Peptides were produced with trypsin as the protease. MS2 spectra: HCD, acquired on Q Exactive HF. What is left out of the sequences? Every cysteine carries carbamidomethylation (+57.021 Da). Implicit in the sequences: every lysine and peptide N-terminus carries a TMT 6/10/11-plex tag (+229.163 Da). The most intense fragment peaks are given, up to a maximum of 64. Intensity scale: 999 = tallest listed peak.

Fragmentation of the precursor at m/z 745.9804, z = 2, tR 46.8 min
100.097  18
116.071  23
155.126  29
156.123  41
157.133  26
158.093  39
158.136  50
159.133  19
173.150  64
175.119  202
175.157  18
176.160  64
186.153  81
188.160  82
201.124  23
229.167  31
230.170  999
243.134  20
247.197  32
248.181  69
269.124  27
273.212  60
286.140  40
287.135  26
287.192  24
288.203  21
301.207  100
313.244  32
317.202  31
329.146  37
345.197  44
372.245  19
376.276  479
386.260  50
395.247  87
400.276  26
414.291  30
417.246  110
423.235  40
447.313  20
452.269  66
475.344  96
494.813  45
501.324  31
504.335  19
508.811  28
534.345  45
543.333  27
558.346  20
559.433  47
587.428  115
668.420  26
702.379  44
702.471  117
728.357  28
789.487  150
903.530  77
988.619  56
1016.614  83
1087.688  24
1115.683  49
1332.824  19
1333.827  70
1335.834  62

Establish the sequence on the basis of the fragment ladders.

The precursor appears at m/z 745.9804 with charge 2+; its neutral mass is 1489.946 Da.

We read the y series from the C-terminus, starting from water plus a proton (19.018):
y1 376.276: +357.258 = K(+229.16)
y2 475.344: +99.068 = V
y4 702.471: +227.127 = tentatively A + R, or L/I + N, or Q + V, order unknown
Last y ion to MH+: 788.48 = unidentified residues

The b ions, taken from the N-terminus, build up from a proton (1.007):
b1 587.428: +586.421 = K(+229.16) with the terminal +229.16
b3 789.487: +202.059 = tentatively A + M, or D + S, order unknown
b4 903.530: +114.043 = N
b5 1016.614: +113.084 = L/I
b6 1115.683: +99.069 = V
Last b -> MH+ - H2O (whole peptide): 357.26 = K(+229.16)

Together the steps give K[202.059]NLVK, with each open stretch written as its mass. L is written for L/I.

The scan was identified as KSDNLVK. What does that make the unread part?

SD weighs 202.059, for the gap of 202.059.
Whole peptide: calculated 1489.944 Da, measured 1489.946.

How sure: 0.90
Identified fragments: y1 (376.276), y2 (475.344), y4 (702.471), b1 (587.428), b3 (789.487), b4 (903.530), b4++ (452.269), b5 (1016.614), b5++ (508.811), b6 (1115.683), b6++ (558.346), a1 (559.433), a5 (988.619), a6 (1087.688), tag ion (230.170)